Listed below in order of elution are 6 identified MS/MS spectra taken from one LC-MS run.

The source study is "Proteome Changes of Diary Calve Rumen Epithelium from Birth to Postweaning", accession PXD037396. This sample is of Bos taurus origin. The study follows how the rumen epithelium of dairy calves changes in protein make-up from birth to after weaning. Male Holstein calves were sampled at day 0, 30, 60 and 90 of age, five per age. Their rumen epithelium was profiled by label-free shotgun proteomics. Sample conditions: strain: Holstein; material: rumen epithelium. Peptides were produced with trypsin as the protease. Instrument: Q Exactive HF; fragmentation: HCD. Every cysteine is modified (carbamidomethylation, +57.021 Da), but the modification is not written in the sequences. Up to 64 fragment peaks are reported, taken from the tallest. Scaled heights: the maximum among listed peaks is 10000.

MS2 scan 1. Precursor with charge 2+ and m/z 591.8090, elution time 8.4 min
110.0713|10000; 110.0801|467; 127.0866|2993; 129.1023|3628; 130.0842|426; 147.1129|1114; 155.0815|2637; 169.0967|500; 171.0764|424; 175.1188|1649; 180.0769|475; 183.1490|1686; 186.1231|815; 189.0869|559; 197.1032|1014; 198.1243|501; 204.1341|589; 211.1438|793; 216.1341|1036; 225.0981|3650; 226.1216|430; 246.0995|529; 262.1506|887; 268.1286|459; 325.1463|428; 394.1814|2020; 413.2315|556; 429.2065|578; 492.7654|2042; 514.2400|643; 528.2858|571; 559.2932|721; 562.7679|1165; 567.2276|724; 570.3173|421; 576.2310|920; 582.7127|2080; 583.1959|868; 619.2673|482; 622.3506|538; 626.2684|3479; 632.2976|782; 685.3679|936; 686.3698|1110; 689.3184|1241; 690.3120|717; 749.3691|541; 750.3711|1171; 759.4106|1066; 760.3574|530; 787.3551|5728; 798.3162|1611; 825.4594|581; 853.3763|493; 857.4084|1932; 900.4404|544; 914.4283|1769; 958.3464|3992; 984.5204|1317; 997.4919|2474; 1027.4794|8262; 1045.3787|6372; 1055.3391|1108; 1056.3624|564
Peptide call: GKPLPAGEEER [90%]
Formula: C50H83N15O18; Share of listed intensity explained: 14%; Stretches of unproven order: G1-K2, P5-A6, G7-E10
Identified fragments: y7 = 787.3551, y9 = 997.4919, y7++ = 394.1814, y1 = 175.1188, b2 = 186.1231, y8 = 900.4404, b2-NH3 = 169.0967, y5 = 619.2673

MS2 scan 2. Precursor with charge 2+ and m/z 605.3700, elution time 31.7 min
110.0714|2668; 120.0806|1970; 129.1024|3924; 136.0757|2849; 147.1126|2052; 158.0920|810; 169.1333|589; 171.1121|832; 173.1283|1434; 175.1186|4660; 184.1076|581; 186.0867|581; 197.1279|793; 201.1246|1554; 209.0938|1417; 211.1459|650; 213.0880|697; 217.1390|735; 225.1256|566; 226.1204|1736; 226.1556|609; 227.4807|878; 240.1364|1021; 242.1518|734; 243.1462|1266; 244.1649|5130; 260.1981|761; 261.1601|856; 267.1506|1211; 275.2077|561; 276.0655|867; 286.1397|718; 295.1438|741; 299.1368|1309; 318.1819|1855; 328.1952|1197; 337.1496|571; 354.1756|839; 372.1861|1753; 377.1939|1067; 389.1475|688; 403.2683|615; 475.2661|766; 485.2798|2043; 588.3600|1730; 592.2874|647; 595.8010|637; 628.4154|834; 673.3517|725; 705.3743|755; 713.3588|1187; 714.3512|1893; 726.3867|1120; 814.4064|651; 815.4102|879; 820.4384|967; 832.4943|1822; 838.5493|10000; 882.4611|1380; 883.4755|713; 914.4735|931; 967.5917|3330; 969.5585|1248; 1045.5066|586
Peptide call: NKEPILQVLR [90%]
Formula: C54H96N16O15; Share of listed intensity explained: 28%; Stretches of unproven order: N1-K2, P4-I5, L6-L9
Identified fragments: y7 = 838.5493, y1 = 175.1186, y8 = 967.5917, b3 = 372.1861, b2-NH3 = 226.1204, b2 = 243.1462, b3-H2O = 354.1756, y5 = 628.4154, y1-NH3 = 158.0920

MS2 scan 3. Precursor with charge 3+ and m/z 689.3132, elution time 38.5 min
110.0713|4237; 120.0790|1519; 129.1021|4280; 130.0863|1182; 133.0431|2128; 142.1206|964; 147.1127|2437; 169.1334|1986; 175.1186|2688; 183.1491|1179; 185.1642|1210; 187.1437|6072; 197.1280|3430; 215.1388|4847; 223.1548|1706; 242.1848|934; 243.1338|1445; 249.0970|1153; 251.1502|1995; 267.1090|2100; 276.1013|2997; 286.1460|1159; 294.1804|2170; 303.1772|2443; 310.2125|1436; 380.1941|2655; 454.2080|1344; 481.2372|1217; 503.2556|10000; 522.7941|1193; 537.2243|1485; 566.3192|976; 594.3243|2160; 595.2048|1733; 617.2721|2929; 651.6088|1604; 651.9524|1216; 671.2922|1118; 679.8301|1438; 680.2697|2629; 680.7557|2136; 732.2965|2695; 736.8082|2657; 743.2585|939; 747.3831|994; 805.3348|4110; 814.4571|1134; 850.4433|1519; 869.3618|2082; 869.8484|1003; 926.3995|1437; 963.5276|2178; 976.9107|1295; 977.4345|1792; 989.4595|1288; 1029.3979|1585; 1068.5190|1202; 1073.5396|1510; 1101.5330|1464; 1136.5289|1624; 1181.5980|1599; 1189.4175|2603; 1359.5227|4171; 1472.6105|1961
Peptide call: ITLEHLGICCHDYCFK [99%]
Formula: C90H136N24O26S3; Share of listed intensity explained: 60%; Stretches of unproven order: G7-I8
Identified fragments: a2 = 187.1437, b2 = 215.1388, y1-H2O = 129.1021, imm(H) = 110.0713, y10 = 1359.5227, y12++ = 805.3348, b2-H2O = 197.1280, y4 = 617.2721, y5 = 732.2965, y11++ = 736.8082, internal-LEH = 380.1941, y10++ = 680.2697, y8 = 1189.4175, y1 = 147.1127, y2 = 294.1804, b5 = 594.3243, imm(C(cam)) = 133.0431, internal-EH = 267.1090, y6 = 869.3618, internal-HL = 251.1502, y11 = 1472.6105, y8++ = 595.2048, internal-HL-CO = 223.1548, y7 = 1029.3979, imm(F) = 120.0790, internal-LE = 243.1338, y14++ = 926.3995, b3-H2O = 310.2125, y3 = 454.2080, y15++ = 976.9107, internal-TLEH = 481.2372, y1-NH3 = 130.0863, internal-EH-H2O = 249.0970, y13++ = 869.8484

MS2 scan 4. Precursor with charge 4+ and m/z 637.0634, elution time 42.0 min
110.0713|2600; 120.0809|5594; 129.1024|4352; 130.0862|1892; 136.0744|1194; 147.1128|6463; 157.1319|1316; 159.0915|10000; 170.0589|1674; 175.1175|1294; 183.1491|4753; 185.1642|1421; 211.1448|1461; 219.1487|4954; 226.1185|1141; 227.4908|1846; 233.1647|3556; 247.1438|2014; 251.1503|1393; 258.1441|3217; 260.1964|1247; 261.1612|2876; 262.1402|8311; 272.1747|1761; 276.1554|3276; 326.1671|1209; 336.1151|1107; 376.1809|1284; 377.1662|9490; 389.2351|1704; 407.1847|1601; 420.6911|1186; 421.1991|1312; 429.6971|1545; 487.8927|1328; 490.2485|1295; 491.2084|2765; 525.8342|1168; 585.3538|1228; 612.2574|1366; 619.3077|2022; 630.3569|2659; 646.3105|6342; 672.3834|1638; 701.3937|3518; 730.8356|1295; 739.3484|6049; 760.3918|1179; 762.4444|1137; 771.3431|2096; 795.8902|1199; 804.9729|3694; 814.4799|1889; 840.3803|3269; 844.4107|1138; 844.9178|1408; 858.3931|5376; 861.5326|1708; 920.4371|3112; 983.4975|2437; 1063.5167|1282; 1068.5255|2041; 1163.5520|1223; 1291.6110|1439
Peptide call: FVIHCNSPIWGADKCEELLEK [99%]
Formula: C113H173N29O34S2; Share of listed intensity explained: 56%; Stretches of unproven order: F1-V2, I3-N6, G11-A12, D13-K14, E16-L18
Identified fragments: imm(W) = 159.0915, y1 = 147.1128, y11++ = 646.3105, y12++ = 739.3484, imm(F) = 120.0809, b7 = 858.3931, a2 = 219.1487, internal-PI-CO = 183.1491, y1-H2O = 129.1024, y2 = 276.1554, b7-H2O = 840.3803, y2-H2O = 258.1441, y7 = 920.4371, imm(H) = 110.0713, b6 = 771.3431, b9 = 1068.5255, b2 = 247.1438, y1-NH3 = 130.0862, y3 = 389.2351, b7++ = 429.6971, internal-PI = 211.1448, y11 = 1291.6110, y14++ isotope = 844.9178, internal-IH = 251.1503, y12-NH3++ = 730.8356, y9 = 1163.5520, y13++ = 795.8902, b7-H2O++ = 420.6911, y6 = 760.3918, y14++ = 844.4107

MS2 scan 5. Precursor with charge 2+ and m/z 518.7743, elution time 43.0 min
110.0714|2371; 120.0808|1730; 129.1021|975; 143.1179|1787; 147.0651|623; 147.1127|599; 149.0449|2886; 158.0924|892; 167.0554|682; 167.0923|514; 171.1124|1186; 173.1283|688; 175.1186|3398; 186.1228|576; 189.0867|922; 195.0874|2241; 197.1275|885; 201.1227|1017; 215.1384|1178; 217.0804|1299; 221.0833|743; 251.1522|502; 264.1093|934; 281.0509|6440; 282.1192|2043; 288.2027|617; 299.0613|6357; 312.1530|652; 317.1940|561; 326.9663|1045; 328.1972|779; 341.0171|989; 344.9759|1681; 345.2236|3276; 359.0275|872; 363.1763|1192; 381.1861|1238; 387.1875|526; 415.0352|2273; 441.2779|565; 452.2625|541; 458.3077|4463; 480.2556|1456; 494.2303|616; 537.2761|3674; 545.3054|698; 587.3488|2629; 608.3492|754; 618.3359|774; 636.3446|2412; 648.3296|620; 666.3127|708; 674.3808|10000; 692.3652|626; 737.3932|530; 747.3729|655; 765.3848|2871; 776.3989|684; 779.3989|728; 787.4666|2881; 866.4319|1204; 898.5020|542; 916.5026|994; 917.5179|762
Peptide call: GLSSFLDAAR [90%]
Formula: C45H73N13O15; Share of listed intensity explained: 13%; Stretches of unproven order: G1-L2, L6-D7
Identified fragments: y1 = 175.1186, a2 = 143.1179, imm(F) = 120.0808, y8 = 866.4319, b2 = 171.1124, y1-NH3 = 158.0924, y7 = 779.3989, y5 = 545.3054, y6 = 692.3652, y3 = 317.1940
Likely co-fragmented peptide: GHSVVGVEISELGIR, charge 3, m/z 517.96; its peaks: b2 = 195.0874, b3 = 282.1192, y2 = 288.2027, y3 = 345.2236, b4 = 381.1861, y4 = 458.3077, b5 = 480.2556, b6 = 537.2761, y5 = 587.3488, b7 = 636.3446, y6 = 674.3808, b8 = 765.3848, y7 = 787.4666, y8 = 916.5026

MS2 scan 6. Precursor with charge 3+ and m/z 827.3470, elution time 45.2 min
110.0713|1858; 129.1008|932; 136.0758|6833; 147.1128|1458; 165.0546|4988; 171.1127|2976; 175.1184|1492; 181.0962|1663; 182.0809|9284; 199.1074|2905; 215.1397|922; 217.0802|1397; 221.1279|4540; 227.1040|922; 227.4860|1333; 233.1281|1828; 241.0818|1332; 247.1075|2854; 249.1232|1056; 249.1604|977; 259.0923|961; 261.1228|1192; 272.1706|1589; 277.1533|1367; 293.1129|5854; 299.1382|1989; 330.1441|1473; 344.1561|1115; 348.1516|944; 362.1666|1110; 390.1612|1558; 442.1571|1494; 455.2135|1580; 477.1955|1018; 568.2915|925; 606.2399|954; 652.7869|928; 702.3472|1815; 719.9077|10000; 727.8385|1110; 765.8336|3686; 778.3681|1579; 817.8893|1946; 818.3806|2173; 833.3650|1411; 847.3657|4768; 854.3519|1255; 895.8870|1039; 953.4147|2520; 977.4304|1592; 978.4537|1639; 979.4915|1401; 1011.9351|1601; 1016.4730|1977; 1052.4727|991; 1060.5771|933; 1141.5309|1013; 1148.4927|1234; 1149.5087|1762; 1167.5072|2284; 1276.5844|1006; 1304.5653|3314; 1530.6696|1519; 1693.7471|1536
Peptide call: YYDFQHVVDHPEYPYSEEY [99%]
Formula: C117H146N24O37; Share of listed intensity explained: 53%; Stretches of unproven order: Y1-D3, F4-H6, P11-E12, S16-E18
Identified fragments: y1 = 182.0809, imm(Y) = 136.0758, y2-H2O = 293.1129, b13++ = 847.3657, b12++ = 765.8336, b10 = 1304.5653, internal-PE-CO = 199.1074, b7 = 953.4147, b9 = 1167.5072, a2 = 299.1382, imm(H) = 110.0713, internal-YP-CO = 233.1281, b9-H2O = 1149.5087, b16-H2O++ = 1011.9351, b15++ = 977.4304, b13 = 1693.7471, b12 = 1530.6696, b3 = 442.1571, internal-PYS-H2O = 330.1441, internal-SE = 217.0802, internal-EE-H2O = 241.0818, b6 = 854.3519, internal-YP = 261.1228, b14++ = 895.8870, internal-PYSE = 477.1955, b8 = 1052.4727, internal-EE = 259.0923, internal-PYSEE = 606.2399, internal-PYS = 348.1516, b10++ = 652.7869, internal-PE = 227.1040